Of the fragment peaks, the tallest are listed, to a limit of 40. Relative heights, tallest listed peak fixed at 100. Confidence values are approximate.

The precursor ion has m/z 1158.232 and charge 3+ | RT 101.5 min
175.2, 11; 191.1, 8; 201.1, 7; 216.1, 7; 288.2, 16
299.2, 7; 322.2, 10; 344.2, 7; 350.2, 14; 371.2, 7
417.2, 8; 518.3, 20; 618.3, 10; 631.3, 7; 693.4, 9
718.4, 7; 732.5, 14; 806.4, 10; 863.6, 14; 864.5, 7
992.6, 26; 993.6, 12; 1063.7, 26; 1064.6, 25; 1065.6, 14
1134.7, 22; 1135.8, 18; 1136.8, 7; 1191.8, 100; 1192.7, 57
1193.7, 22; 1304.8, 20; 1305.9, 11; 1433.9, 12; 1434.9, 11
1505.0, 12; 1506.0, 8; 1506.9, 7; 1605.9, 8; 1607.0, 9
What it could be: {"YWSQQIEESTTVVTSQTAEIGAAEMTLTELR": "99%"}
Formula: C149H238N38O55S
Theoretical neutral mass: 3471.6715 Da
Backbone bonds with an ion: 18 of 30
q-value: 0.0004
Assigned peaks:
175.2, 11 y1+; 191.1, 8 unknown; 201.1, 7 unknown; 216.1, 7 unknown; 288.2, 16 y2+
299.2, 7 unknown; 322.2, 10 a2+; 344.2, 7 unknown; 350.2, 14 b2+; 371.2, 7 unknown
417.2, 8 y3+; 518.3, 20 y4+; 618.3, 10 unknown; 631.3, 7 y5+; 693.4, 9 b5+
718.4, 7 unknown; 732.5, 14 y6+; 806.4, 10 b6+; 863.6, 14 y7+; 864.5, 7 y7+ 13C
992.6, 26 y8+; 993.6, 12 y8+ 13C; 1063.7, 26 y9+; 1064.6, 25 unknown; 1065.6, 14 unknown
1134.7, 22 y10+; 1135.8, 18 y10+ 13C; 1136.8, 7 unknown; 1191.8, 100 y11+; 1192.7, 57 y11+ 13C
1193.7, 22 unknown; 1304.8, 20 y12+; 1305.9, 11 unknown; 1433.9, 12 y13+; 1434.9, 11 y13+ 13C
1505.0, 12 y14+; 1506.0, 8 y14+ 13C; 1506.9, 7 unknown; 1605.9, 8 y15+; 1607.0, 9 y15+ 13C

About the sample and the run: The protease used was trypsin. Method used for fragmentation: HCD. MS2 resolution: low (0.5 m/z tolerance).